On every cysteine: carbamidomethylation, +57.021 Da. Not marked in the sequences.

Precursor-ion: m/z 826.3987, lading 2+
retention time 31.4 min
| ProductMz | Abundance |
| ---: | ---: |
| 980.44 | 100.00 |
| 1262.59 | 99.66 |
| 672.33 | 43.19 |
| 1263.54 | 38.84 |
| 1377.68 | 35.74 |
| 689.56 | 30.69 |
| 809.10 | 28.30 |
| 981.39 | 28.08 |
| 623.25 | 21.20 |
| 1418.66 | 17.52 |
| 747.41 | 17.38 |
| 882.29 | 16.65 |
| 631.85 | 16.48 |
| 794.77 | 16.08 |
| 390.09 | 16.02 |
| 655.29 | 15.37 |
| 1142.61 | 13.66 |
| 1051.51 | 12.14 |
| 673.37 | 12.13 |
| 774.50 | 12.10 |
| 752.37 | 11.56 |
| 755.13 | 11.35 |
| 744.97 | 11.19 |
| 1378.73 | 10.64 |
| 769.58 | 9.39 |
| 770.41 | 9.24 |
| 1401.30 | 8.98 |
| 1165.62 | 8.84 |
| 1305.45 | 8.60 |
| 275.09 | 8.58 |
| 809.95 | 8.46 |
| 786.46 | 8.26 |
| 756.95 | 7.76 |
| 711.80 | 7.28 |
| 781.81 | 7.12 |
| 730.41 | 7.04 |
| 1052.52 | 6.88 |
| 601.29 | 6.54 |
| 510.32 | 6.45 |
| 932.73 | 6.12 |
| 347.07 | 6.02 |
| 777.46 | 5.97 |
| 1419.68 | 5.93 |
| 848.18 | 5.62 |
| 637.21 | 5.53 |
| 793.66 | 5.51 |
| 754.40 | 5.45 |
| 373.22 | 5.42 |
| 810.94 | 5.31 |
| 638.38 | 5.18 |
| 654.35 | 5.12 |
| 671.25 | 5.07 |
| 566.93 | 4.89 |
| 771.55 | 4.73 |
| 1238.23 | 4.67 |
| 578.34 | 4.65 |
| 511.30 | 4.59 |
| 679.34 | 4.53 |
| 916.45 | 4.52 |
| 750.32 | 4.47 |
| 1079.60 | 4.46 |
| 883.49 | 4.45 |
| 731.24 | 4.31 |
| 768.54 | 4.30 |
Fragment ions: 347.07 -> y3, 510.32 -> y4, 623.25 -> y5, 980.44 -> y8, 1051.51 -> y9, 1165.62 -> y10, 1262.59 -> y11, 631.85 -> y11 2+, 1377.68 -> y12, 689.56 -> y12 2+, 769.58 -> y13 2+, 275.09 -> b2, 390.09 -> b3, 601.29 -> b5, 672.33 -> b6, 882.29 -> b8, 1142.61 -> b10, 1305.45 -> b11, 1418.66 -> b12, 373.22 -> b3-NH3, 654.35 -> b6-H2O, 655.29 -> b6-NH3, 752.37 -> y6-H2O or b7-NH3, 673.37 -> b6 isotope, 981.39 -> y8 isotope, 1052.52 -> y9 isotope, 1263.54 -> y11 isotope, 1378.73 -> y12 isotope, 1419.68 -> b12 isotope
Match: NCDPNAPLM(+15.99)LYISK (confidence 99%)
Chemical formula: C71H114N18O23S2
Monoisotopic mass: 1650.7746 Da
Error: +5.0 ppm
From protein: Elongation factor 2 (Tb10.70.2650, Q38BE4)
Taxon: Trypanosoma brucei

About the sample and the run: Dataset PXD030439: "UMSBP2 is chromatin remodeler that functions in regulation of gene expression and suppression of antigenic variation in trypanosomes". Sampled organism(s): Trypanosoma brucei. The sample: material: cell lysate; treatment: affinity pull-down with TbUMSBP2 bait; extract: high-salt eluate, SDS-PAGE gel band, tryptic digest. Digestion: trypsin. Note that the data were acquired on LTQ Orbitrap with CID fragmentation. Expect fragment mass errors of up to 0.5 m/z.